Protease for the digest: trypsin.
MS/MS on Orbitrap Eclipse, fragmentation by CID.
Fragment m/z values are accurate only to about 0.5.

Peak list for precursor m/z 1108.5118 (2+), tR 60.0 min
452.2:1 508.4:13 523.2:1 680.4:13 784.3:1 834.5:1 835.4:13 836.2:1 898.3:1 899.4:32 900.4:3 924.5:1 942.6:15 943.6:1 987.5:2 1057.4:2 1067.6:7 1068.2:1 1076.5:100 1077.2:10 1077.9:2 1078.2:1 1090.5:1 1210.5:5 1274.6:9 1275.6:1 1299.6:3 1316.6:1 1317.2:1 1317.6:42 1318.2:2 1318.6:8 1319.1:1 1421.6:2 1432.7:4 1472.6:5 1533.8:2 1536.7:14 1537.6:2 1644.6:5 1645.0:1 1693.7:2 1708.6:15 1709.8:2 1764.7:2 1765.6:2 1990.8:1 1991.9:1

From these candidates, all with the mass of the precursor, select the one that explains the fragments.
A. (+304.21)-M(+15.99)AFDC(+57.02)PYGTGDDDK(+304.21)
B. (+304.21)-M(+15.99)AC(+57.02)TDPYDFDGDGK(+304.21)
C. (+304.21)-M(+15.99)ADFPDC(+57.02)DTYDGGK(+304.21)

Answer: B
How many b and y ions match? 5 for A, 17 for B and 9 for C.

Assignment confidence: 99%
Matched peaks: 1317.6 is y9+, 899.4 is b5+, 942.6 is y6+, 1708.6 is b12+, 1536.7 is b10+, 680.4 is y4+, 508.4 is y2+, 1274.6 is b8+, 1432.7 is y10+, 900.4 is b5+ M+1, 1299.6 is y9-H2O+, 1057.4 is y7+, 1764.7 is y13+, 1533.8 is y11+, 1537.6 is b10+ M+1, 1709.8 is b12+ M+1, 1421.6 is b9+, 1275.6 is b8+ M+1, 943.6 is y6+ M+1, 784.3 is b4+